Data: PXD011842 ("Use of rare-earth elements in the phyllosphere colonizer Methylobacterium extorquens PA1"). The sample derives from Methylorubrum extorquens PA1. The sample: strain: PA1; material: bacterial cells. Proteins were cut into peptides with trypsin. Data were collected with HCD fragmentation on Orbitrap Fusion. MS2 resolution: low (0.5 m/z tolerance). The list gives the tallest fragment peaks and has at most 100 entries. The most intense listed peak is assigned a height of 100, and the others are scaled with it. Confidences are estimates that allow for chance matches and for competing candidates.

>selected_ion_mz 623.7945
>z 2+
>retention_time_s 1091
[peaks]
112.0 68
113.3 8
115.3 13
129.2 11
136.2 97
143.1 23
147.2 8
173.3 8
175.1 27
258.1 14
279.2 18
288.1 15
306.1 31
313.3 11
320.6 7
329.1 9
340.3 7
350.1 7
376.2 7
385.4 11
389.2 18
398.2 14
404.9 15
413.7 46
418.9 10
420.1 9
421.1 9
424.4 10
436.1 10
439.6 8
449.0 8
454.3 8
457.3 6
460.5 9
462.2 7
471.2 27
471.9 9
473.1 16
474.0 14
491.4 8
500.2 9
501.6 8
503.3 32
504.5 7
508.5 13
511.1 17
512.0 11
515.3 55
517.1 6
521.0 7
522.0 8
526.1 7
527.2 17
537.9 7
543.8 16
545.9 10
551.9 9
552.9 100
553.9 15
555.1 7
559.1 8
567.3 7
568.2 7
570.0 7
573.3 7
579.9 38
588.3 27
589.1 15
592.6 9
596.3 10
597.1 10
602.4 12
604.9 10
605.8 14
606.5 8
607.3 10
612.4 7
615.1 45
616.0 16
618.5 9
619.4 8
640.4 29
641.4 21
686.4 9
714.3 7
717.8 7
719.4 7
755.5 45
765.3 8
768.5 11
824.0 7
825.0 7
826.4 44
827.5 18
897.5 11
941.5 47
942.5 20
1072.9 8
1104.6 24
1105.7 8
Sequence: AAYDADHNTLR
Certainty: confident
Also possible: nothing close
Modifications: none
Molecular formula: C52H79N17O19
Share of listed intensity explained: 44%
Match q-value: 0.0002
Measured neutral mass: 1245.574 Da
Stretches of unproven order: T9-L10
Explained peaks: 175.1 is y1; 389.2 is y3; 503.3 is y4; 640.4 is y5; 755.5 is y6; 826.4 is y7; 413.7 is y7²⁺; 941.5 is y8; 1104.6 is y9; 552.9 is y9²⁺; 588.3 is y10²⁺; 143.1 is b2; 306.1 is b3; 421.1 is b4; 607.3 is b6; 288.1 is b3-H2O or y2; 615.1 is precursor-H2O²⁺; 136.2 is Imm-Y; 827.5 is y7+i; 942.5 is y8+i; 1105.7 is y9+i